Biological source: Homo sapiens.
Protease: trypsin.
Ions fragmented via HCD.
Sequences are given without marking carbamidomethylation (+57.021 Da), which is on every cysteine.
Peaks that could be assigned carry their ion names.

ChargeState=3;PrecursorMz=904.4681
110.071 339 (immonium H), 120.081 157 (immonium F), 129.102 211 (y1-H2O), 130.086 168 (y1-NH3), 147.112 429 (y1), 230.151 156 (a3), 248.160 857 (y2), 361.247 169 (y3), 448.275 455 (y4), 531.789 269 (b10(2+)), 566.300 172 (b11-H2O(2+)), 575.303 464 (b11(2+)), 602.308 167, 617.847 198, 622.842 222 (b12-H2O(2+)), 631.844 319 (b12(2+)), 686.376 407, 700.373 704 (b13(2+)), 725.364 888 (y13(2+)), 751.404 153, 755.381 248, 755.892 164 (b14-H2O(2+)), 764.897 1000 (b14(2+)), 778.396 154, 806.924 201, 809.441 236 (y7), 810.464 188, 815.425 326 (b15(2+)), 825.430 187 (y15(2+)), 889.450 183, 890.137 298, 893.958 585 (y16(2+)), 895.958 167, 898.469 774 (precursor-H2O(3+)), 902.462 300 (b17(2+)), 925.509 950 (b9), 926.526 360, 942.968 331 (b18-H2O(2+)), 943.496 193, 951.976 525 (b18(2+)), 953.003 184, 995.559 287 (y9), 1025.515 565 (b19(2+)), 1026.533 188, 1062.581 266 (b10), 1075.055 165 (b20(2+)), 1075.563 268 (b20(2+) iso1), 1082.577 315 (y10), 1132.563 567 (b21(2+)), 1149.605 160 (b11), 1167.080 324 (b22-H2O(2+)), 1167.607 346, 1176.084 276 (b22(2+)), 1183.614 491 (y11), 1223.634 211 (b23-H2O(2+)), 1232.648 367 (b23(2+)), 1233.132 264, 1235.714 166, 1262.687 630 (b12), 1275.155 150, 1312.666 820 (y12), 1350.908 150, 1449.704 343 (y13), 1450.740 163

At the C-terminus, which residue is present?
Lysine, written K.

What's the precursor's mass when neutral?
The value is 2710.382 Da, the product of (m/z − 1.00728) and 3.

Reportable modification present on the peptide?
The answer is yes: deamidation on N9.

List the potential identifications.
VTGPRLVSN(deam)HSLHETSSVFVDSLTK
Conf.: 0.99

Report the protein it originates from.
Filamin-A (FLNA, P21333), residues 2516 to 2540.

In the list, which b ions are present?
b9, b10, b11, b12, b13, b14, b15, b17, b18, b19, b20, b21, b22 and b23.

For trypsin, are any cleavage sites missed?
Missed sites: 1, after R5.

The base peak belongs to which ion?
The identity of the m/z 764.897 peak is b14(2+): the first 14 residues (VTGPRLVSNHSLHE), charge 2+.